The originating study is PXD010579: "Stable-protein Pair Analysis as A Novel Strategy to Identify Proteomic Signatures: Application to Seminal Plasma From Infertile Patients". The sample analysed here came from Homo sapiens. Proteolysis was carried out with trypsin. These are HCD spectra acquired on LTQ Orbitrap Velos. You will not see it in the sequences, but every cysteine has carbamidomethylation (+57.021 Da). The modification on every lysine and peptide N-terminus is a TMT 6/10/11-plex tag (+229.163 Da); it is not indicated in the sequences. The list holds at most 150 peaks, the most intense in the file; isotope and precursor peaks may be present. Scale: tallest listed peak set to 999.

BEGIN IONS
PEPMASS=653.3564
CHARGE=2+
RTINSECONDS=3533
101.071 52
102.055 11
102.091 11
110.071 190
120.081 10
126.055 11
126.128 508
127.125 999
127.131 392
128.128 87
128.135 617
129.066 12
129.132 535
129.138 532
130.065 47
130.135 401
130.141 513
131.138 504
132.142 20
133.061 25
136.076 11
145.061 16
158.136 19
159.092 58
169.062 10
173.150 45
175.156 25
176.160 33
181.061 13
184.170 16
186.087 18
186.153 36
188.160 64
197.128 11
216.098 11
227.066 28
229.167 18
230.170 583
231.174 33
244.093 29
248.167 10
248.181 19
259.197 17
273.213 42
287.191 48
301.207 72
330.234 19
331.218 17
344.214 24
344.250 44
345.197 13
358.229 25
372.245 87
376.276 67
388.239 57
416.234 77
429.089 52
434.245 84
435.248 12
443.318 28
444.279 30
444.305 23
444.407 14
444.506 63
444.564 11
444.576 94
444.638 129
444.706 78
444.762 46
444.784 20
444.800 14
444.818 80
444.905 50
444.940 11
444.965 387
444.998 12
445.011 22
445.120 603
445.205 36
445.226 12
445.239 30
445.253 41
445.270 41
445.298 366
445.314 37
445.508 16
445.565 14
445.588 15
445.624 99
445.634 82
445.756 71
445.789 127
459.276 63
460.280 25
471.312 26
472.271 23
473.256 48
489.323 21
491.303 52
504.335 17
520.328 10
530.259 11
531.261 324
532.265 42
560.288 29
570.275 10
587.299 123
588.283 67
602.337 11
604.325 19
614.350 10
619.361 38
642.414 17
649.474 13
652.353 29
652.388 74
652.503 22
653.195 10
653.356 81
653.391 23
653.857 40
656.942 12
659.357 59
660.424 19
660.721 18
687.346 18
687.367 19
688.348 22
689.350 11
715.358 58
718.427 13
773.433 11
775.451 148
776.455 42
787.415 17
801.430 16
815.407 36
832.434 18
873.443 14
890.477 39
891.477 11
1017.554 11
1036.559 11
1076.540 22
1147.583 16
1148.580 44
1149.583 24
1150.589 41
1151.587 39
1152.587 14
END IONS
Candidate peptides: none found
Observed mass: 1304.698 Da